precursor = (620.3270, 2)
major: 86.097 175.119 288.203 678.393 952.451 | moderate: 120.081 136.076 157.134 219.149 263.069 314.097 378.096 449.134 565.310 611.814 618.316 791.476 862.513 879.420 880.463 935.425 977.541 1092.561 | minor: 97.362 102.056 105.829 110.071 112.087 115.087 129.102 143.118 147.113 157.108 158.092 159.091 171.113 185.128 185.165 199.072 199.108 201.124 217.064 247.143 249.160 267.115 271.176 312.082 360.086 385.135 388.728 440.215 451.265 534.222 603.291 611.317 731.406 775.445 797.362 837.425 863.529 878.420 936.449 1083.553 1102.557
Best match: RFGFSLEDIR, 0.90
Elemental formula: C56H86N16O16
Mass error: -1.1 ppm
Explained intensity: 50%
Cleavages seen: 4 of 9
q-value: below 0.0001
Protein match: Transcriptional regulator, MerR family (Pden_2866, A1B606)
Residues whose order the peaks leave open: F2-E7
Peak labels: 86.097 is immonium L/I, 102.056 is immonium E, 112.087 is immonium R-17, 120.081 is immonium F, 157.108 is y(1)-18, 158.092 is y(1)-17, 175.119 is y(1), 201.124 is int. SL, 271.176 is y(2)-17, 288.203 is y(2), 611.317 is precursor-18^2, 611.814 is precursor-17^2, 837.425 is b(7), 935.425 is b(8)-17, 952.451 is b(8), 1083.553 is y(9)
Probably mixed in: M(ox)DDALINYLR, 2+, precursor 620.30. Ions: 263.069 is b(2), 378.096 is b(3), 449.134 is b(4), 451.265 is y(3), 565.310 is y(4), 678.393 is y(5), 791.476 is y(6), 862.513 is y(7), 977.541 is y(8), 1092.561 is y(9)

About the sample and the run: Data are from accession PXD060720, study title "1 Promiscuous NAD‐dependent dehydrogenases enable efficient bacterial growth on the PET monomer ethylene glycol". Derived from Paracoccus denitrificans SD1. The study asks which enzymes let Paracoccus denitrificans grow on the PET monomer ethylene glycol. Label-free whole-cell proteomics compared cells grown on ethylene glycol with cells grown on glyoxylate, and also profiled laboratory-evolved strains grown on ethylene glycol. Conditions of this sample: material: cells. The protein sample was treated with trypsin for digestion. Recorded with HCD fragmentation (instrument: Orbitrap Exploris 480).